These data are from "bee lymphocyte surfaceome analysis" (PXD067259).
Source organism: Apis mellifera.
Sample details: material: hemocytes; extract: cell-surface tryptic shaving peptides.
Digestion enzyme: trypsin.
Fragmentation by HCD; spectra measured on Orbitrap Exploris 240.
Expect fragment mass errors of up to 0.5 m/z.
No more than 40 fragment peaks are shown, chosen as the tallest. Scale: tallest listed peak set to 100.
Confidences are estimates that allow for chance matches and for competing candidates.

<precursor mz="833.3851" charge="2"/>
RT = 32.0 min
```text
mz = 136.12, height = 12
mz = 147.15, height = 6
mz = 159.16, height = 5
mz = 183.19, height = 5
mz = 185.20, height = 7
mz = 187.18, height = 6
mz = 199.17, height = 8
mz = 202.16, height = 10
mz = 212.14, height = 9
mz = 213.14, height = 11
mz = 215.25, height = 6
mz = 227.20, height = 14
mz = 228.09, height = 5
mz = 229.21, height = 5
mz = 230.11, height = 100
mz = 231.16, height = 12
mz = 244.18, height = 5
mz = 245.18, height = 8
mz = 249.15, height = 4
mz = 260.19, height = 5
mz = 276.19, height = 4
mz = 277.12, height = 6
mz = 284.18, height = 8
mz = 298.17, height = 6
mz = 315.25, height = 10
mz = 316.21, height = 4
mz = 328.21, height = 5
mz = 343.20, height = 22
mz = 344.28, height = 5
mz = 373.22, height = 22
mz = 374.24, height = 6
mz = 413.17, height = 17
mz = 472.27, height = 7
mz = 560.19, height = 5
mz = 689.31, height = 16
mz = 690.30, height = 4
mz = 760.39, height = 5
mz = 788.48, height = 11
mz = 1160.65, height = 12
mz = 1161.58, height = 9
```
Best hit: DNLYPEGEFEVPEK
Confidence in the match: 99%
Modified residues: none
Chemical formula: C75H108N16O27
Intensity explained: 56%
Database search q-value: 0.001
Matched peaks: b2 at 230.11, y3 at 373.22, b3 at 343.20, y10 at 1160.65, Imm-Y at 136.12, b2-NH3 at 213.14, a3 at 315.25, a2 at 202.16, b2-H2O at 212.14, y10 isotope at 1161.58, y4 at 472.27, y1 at 147.15, y3 isotope at 374.24, y2 at 276.19